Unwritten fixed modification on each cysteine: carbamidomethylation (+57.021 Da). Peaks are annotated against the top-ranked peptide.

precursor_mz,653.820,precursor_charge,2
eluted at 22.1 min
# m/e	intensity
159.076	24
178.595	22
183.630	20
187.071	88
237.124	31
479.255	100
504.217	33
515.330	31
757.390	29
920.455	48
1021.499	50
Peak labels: 757.390 is y6, 920.455 is y7 +Y, 1021.499 is y8 +T, 187.071 is b2 +DA, 159.076 is a2
ID: DAVTYTEH(ox)AKR (prob. 35%); other (prob. 65%)
Observed mass: 1305.625 Da

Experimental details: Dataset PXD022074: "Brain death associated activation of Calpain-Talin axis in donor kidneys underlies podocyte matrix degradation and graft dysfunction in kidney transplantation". Biological source: Homo sapiens. Conditions of this sample: run type: fraction series; material: kidney cortex biopsy, pooled; fraction: gel slice 23. Protease used: trypsin. Analysis was carried out on Q Exactive HF.